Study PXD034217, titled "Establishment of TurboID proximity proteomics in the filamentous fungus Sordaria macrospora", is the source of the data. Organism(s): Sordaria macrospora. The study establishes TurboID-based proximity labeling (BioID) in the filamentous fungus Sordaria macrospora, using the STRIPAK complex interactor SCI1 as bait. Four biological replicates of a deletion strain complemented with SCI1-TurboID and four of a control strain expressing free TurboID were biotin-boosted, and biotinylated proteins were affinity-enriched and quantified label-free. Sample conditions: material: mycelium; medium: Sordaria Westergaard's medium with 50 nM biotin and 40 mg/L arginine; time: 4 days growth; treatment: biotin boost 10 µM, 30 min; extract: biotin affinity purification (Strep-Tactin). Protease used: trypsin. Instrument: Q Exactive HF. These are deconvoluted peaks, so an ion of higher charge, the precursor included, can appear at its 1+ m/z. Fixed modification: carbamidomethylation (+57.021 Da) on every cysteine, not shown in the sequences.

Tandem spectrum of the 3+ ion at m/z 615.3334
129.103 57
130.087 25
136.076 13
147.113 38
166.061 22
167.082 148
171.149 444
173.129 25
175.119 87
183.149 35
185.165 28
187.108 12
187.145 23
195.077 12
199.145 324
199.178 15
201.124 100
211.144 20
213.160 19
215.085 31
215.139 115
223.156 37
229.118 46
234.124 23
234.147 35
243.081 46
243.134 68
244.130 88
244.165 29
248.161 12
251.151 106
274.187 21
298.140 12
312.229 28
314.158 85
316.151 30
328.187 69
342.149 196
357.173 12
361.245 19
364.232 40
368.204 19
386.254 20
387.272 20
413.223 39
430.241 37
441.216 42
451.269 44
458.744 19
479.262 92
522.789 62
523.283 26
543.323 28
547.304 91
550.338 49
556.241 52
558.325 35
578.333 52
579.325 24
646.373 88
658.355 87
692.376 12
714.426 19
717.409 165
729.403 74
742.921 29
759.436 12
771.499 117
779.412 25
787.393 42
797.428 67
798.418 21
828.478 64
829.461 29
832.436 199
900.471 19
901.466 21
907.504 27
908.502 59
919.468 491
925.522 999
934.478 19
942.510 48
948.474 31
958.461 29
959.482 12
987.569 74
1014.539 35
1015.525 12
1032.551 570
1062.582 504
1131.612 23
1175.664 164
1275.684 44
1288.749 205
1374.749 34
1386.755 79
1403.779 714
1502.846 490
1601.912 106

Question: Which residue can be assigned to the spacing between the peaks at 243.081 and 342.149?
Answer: The peaks are 99.068 apart, matching valine (V) with residue mass 99.068.

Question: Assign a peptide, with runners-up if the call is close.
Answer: [Gln->pyro-Glu]-QMVVDILHPNRPNISK
How sure: 99%

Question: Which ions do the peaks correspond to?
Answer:
- y8, 925.522
- y12, 1403.779
- y9, 1062.582
- b8, 919.468
- y13, 1502.846
- internal VV-CO, 171.149
- internal VV, 199.145
- y11, 1288.749
- b3, 342.149
- y10, 1175.664
- internal LH, 251.151
- y14, 1601.912
- internal IS, 201.124
- internal DILH, 479.262
- y12-NH3, 1386.755
- internal VDI, 328.187
- y9-H2O(2+), 522.789
- y8-NH3, 908.502
- y1-H2O, 129.103
- b5, 556.241
- b2, 243.081
- internal DI, 229.118
- b4, 441.216
- internal ILH, 364.232
- a4, 413.223
- y1, 147.113
- internal LH-CO, 223.156
- y5, 558.325
- y2, 234.147
- a2, 215.085
- y13-H2O(2+), 742.921
- y8-H2O, 907.504
- y9-NH3(2+), 523.283
- internal IS-CO, 173.129
- y1-NH3, 130.087
- b8-H2O, 901.466
- internal PNR, 368.204
- y6, 714.426

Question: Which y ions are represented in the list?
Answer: y1, y2, y5, y6, y8, y9, y10, y11, y12, y13 and y14.

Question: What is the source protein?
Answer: 40S ribosomal protein S24 (SMACR_06911, A0A8S8ZZP5), residues 25 to 40.